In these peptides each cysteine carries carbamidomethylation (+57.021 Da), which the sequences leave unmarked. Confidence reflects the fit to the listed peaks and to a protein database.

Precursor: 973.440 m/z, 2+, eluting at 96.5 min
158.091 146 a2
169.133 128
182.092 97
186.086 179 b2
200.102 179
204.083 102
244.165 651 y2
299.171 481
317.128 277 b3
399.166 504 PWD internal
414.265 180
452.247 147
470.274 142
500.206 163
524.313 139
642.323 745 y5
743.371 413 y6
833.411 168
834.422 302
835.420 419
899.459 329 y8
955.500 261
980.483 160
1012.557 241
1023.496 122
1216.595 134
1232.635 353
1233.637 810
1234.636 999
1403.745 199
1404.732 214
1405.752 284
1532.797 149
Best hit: NAMNQDMEIGVTPWDPK
Confidence: 90%
Not ruled out: -
PTMs: none
Chemical formula: C83H128N22O28S2
Matched intensity: 33%
Bonds covered: 6 of 16
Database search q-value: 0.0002
Protein: G protein-activated inward rectifier potassium channel 4 (KCNJ5, P48544)
Organism: Homo sapiens
Observed mass: 1944.865 Da
Residues whose order the peaks leave open: N1-A2, N4-I9, G10-V11, P13-D15, P16-K17

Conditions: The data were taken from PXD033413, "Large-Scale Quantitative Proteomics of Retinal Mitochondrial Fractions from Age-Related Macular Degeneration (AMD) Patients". The sample was taken from Homo sapiens. Sample conditions: material: retinal pigment epithelium, organelle-enriched fraction; clinical group: no AMD (Minnesota Grading System stage 1). Digestion of the proteins employed trypsin. Source instrument: Orbitrap Fusion Lumos.